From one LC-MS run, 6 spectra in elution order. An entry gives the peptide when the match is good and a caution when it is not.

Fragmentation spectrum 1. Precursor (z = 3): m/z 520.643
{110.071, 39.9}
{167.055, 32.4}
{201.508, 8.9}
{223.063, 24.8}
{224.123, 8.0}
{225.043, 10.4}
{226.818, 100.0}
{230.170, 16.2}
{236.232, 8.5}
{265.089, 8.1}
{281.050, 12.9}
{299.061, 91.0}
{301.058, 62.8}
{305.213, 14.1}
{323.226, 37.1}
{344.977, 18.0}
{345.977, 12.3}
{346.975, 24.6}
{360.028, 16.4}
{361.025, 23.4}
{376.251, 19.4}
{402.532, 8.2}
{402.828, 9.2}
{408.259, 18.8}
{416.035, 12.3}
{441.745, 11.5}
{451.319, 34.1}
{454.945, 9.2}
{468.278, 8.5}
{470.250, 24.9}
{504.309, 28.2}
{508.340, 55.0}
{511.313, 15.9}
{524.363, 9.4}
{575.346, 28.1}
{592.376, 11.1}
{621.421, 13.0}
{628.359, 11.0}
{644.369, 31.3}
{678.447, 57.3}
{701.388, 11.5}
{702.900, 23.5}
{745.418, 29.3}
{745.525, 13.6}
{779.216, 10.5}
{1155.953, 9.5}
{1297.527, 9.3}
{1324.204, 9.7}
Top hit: [TMTpro]-AQAS[Dehydrated]THGIGK[TMTpro]
Chance of being right: 60%
Other possibilities: [TMTpro]-AQAST[Dehydrated]HGIGK[TMTpro] - 30%
Annotated peaks (first sequence): imm. H 110.071, whole tag 305.213, b1 376.251, y5^2+ 408.259, b6^2+ 441.745, y1 451.319, b7^2+ 470.250, b2 504.309, y2 508.340, b3 575.346, y3 621.421, b4 644.369, y4 678.447, b5 745.418

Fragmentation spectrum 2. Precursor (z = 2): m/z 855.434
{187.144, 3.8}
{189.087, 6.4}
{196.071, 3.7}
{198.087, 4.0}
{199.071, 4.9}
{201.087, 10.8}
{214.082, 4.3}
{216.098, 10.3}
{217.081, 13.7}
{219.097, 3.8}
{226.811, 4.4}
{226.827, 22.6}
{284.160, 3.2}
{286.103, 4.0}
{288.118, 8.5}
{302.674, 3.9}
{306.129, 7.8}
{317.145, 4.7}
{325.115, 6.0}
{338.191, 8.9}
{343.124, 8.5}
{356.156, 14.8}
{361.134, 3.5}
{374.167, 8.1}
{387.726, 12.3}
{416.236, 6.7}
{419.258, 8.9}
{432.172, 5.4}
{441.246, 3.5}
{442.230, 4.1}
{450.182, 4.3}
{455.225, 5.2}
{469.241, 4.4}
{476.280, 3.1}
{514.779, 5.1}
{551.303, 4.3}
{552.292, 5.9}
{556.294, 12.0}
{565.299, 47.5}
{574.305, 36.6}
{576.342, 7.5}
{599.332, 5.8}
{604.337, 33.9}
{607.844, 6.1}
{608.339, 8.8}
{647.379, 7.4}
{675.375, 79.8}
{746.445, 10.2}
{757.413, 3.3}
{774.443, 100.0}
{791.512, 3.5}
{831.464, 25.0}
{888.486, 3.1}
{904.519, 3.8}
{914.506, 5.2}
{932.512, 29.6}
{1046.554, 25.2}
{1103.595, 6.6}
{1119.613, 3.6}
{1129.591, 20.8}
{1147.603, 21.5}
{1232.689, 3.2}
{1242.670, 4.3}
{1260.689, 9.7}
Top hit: [TMTpro]-NGQAVGTNTIGSSEA
Chance of being right: 99%
Other possibilities: nothing close
Annotated peaks: int SE-28 189.087, int TN-18 198.087, int SE-18 199.071, y2-18 201.087, int TN 216.098, int SE 217.081, y2 219.097, y3-18 288.118, y3 306.129, int TNT 317.145, int GSSE 361.134, int GTNT 374.167, b1 419.258, y5-18 432.172, y5 450.182, b2 476.280, a3 576.342, b3 604.337, a4 647.379, b4 675.375, a5 746.445, b5-17 757.413, b5 774.443, b6 831.464, a7 904.519, b7-18 914.506, b7 932.512, b8 1046.554, a9 1119.613, b9-18 1129.591, b9 1147.603, a10 1232.689, b10-18 1242.670, b10 1260.689

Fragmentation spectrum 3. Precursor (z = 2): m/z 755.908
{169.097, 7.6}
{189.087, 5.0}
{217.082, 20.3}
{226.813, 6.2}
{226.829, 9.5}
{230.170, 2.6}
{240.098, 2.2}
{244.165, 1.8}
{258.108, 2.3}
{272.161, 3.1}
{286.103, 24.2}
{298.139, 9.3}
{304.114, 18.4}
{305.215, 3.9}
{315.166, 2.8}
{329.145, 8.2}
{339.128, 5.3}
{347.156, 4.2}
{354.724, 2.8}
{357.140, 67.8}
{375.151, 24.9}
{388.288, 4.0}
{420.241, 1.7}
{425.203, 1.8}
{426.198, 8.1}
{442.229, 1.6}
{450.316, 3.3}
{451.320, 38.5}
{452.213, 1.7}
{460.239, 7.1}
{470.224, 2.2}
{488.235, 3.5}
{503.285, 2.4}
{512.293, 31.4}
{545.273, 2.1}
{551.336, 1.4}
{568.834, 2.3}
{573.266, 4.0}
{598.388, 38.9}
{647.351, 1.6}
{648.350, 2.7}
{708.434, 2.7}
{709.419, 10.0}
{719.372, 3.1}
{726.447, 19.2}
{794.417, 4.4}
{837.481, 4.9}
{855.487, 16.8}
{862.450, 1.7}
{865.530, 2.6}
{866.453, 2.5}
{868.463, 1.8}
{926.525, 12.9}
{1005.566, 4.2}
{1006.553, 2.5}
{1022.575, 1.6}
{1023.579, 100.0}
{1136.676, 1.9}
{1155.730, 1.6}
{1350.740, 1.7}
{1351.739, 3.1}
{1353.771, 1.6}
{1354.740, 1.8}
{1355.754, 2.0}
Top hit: SESAIPAEQFK[TMTpro]
Chance of being right: 99%
Other possibilities: nothing close
Annotated peaks: int PA 169.097, a2 189.087, b2 217.082, int EQ-18 240.098, int EQ 258.108, int SAI 272.161, b3-18 286.103, int PAE 298.139, b3 304.114, whole tag 305.215, int AEQ 329.145, a4 347.156, b4-18 357.140, b4 375.151, int PAEQ 426.198, y1 451.320, a5 460.239, b5-18 470.224, b5 488.235, y6-18^2+ 503.285, y6^2+ 512.293, y7^2+ 568.834, int PAEQF 573.266, y2 598.388, y3-18 708.434, y3-17 709.419, y3 726.447, y4-18 837.481, y4 855.487, y5 926.525, y6-18 1005.566, y6-17 1006.553, y6 1023.579

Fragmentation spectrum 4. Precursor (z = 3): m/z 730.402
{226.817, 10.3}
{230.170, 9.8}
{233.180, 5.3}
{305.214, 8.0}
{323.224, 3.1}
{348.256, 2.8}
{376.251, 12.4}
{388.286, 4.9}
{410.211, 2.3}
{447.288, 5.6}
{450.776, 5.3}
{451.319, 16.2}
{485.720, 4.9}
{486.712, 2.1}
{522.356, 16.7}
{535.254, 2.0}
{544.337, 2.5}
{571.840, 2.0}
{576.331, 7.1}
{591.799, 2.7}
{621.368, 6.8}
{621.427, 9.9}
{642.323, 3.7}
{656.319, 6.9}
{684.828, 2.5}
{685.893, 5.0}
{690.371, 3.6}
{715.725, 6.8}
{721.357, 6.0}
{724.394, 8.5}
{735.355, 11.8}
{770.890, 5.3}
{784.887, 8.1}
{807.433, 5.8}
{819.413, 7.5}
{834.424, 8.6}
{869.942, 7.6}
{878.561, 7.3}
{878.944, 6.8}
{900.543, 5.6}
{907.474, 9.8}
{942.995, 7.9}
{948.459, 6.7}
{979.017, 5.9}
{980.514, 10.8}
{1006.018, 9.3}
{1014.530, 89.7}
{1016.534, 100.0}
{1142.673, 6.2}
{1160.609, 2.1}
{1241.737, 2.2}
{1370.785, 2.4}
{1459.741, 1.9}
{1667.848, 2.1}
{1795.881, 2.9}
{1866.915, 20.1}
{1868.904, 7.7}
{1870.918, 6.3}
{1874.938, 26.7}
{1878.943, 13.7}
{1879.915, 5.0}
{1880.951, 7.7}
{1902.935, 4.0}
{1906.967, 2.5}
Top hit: [TMTpro]-AAENEEVIEGTVVAK[TMTpro] and a sodium ion in place of a proton (+21.982 Da), position not fixed by the fragments
Chance of being right: 90%
Other possibilities: nothing close
Annotated peaks: whole tag 305.214, a1 348.256, b1 376.251, b2 447.288, y1 451.319, y2 522.356, y8^2+ 571.840, b3 576.331, y9^2+ 621.368, y3 621.427, y10^2+ 685.893, b4 690.371, p-18^3+ 724.394, y12^2+ 807.433, b5 819.413, y6 878.561, y14^2+ 907.474, b6 948.459, y8 1142.673, b8 1160.609, y9 1241.737, y10 1370.785, b13 1667.848

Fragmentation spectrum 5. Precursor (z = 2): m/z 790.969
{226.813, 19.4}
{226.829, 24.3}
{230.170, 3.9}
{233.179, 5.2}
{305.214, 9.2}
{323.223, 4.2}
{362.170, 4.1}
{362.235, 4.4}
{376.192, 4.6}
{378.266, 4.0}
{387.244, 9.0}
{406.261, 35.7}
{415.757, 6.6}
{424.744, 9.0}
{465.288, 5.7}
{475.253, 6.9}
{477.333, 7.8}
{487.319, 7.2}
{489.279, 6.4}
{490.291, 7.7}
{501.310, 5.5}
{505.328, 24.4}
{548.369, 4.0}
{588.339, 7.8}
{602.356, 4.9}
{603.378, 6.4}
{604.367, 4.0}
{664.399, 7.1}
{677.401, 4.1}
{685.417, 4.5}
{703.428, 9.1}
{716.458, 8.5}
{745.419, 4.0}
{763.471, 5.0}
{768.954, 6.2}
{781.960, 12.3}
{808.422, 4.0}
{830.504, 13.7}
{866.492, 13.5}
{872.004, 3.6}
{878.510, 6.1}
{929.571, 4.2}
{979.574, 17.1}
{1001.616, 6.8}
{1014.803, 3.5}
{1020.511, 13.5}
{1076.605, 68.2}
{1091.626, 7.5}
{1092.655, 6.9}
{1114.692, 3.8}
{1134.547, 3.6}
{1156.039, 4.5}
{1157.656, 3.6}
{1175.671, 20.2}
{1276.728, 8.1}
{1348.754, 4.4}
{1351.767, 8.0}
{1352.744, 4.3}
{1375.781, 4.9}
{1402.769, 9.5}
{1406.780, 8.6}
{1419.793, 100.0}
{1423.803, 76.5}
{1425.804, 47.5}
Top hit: unidentified

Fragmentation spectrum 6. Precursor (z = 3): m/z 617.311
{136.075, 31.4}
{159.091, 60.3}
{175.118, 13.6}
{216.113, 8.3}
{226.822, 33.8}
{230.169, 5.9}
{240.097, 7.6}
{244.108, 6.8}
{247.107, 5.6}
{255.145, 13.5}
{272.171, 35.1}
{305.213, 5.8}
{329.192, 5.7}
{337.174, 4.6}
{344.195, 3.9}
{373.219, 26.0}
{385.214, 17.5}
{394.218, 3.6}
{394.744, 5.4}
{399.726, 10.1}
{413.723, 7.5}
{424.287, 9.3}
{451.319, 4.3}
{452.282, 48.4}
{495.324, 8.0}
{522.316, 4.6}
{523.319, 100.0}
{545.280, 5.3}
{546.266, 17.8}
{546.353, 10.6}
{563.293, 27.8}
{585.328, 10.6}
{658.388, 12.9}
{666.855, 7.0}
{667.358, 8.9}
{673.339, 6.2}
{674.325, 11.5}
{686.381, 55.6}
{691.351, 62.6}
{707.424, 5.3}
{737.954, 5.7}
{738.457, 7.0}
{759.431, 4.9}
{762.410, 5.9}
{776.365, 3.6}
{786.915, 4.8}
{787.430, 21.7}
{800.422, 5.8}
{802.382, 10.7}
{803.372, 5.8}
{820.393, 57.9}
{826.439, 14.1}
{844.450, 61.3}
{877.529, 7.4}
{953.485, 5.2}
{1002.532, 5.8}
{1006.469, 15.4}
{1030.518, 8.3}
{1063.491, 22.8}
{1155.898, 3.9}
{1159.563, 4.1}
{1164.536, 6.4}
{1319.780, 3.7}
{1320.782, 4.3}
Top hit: [TMTpro]-FAYTGWEQW[Trp->Kynurenin]TPR
Chance of being right: 90%
Other possibilities: nothing close
Annotated peaks: imm. Y 136.075, imm. W 159.091, y1 175.118, int GW-28 216.113, int GW 244.108, y2-17 255.145, y2 272.171, whole tag 305.213, y5-18^2+ 337.174, y3 373.219, a1 424.287, b1 452.282, a2 495.324, b2 523.319, y4-18 545.280, y4-17 546.266, y4 563.293, a3 658.388, y5-18 673.339, y5-17 674.325, b3 686.381, y5 691.351, a4 759.431, b4 787.430, y6-18 802.382, y6-17 803.372, y6 820.393, b5-18 826.439, b5 844.450, y7 1006.469, y8 1063.491, b7 1159.563, y9 1164.536

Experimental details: The digestion used trypsin. Acquisition instrument: Orbitrap Fusion Lumos.